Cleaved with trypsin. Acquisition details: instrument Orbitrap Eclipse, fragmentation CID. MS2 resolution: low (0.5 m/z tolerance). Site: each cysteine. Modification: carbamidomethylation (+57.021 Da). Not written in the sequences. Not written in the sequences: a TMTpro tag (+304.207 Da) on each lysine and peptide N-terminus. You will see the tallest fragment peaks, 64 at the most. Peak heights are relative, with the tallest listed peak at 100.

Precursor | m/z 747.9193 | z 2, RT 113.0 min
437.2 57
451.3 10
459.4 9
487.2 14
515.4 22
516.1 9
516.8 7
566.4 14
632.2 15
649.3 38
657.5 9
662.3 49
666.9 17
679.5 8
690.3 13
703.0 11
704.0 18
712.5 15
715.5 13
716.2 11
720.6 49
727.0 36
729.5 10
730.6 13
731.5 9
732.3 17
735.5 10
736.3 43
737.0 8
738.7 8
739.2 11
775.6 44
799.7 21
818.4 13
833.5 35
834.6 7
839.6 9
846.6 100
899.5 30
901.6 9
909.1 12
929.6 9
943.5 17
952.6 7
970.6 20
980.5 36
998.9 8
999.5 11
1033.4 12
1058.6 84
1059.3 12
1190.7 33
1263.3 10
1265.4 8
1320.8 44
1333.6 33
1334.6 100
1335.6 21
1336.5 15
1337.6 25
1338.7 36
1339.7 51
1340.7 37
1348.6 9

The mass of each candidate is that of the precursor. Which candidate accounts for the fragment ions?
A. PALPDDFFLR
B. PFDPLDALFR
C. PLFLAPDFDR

C. Matching the b and y ions to the spectrum gives 2 for A, 1 for B and 12 for C.

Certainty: 99%
Fragment matches: y3 (437.2); y5 (649.3); y6 (720.6); y7 (833.5); y8 (980.5); b2 (515.4); b3 (662.3); b4 (775.6); b5 (846.6); b6 (943.5); b7 (1058.6); b9 (1320.8); a2 (487.2); p-H2O++ (739.2); y7 M+1 (834.6)